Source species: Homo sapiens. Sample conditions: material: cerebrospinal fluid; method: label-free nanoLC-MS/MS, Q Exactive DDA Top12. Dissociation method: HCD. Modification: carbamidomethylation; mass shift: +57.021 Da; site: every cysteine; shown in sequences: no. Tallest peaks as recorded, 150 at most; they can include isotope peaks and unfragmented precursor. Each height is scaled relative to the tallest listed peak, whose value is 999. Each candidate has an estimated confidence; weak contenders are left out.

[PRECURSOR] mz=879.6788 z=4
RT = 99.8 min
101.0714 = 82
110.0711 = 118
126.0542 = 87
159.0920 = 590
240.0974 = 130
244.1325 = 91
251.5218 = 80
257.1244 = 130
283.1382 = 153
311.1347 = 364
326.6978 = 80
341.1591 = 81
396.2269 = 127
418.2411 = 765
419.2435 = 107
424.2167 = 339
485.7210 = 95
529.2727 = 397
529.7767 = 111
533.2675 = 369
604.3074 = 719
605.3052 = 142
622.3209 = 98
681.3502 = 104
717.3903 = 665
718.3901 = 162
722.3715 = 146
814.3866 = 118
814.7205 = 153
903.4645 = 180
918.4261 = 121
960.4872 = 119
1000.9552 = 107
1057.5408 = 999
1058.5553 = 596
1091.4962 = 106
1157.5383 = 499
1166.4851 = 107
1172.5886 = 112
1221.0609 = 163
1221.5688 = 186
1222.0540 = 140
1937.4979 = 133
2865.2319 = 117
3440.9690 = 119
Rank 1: QGAALASVGQLHLAWHEGLDQCDPGWLADGSVR via the M+1 peak
How sure: strong
PTMs: only the fixed ones
Theoretical neutral mass: 3513.6848 Da
Matched intensity: 67%
Cleavages seen: 8 of 32
Protein match: Neurocan core protein (NCAN, O14594)
Protein positions: 283-315
Peak identities: 101.0714 a1, 110.0711 Imm-H, 159.0920 Imm-W, 240.0974 b3-NH3, 257.1244 b3, 311.1347 b4-NH3, 341.1591 int. PGW, 418.2411 y4, 419.2435 y4 M+1, 424.2167 b5-NH3, 529.2727 y10²⁺, 529.7767 y10²⁺ M+1, 533.2675 y5, 604.3074 y6, 605.3052 y6 M+1, 681.3502 b8-NH3, 717.3903 y7, 718.3901 y7 M+1, 903.4645 y8, 960.4872 y9, 1057.5408 y10, 1221.0609 b23-NH3²⁺, 1221.5688 b23-NH3²⁺ M+1